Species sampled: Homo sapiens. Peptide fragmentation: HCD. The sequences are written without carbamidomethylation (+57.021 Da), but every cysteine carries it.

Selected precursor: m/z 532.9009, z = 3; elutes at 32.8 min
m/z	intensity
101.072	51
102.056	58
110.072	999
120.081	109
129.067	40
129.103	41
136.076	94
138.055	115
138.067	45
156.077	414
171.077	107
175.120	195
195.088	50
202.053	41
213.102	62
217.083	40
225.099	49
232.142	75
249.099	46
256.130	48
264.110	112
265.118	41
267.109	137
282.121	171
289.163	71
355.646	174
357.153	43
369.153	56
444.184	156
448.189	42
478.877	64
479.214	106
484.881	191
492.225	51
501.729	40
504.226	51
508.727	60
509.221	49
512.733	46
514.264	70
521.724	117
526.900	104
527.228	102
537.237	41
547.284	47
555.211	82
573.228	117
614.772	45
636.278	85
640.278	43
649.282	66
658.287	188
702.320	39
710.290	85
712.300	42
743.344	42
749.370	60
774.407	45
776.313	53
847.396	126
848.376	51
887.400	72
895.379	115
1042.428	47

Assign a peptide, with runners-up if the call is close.
SGHSSVFGQHESGSGH
Assignment confidence: 0.99
Next best: none close

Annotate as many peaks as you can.
156.077: y1 +H; 213.102: y2 +G; 357.153: y4 +GS; 444.184: y5 +S; 573.228: y6 +E; 710.290: y7 +H; 355.646: y7^2+; 895.379: y9 +GQ; 448.189: y9^2+; 1042.428: y10 +F; 521.724: y10^2+; 614.772: y12^2+ +SV; 658.287: y13^2+ +S; 484.881: y14^3+ +H; 282.121: b3 +SGH; 369.153: b4 +S; 702.320: b7 +SVF; 887.400: b9 +GQ; 512.733: b10^2+ +H; 649.282: b13^2+ +ESG; 138.067: y1-H2O; 195.088: y2-H2O; 555.211: y6-H2O; 264.110: b3-H2O; 537.237: b6-H2O; 504.226: b10-NH3^2+; 640.278: b13-H2O^2+; 712.300: b15-H2O^2+; 526.900: parent-H2O^3+; 527.228: parent-NH3^3+; 217.083: ES internal; 225.099: HS internal; 249.099: HE-H2O internal; 267.109: HE internal; 101.072: imm(Q); 102.056: imm(E); 110.072: imm(H); 120.081: imm(F)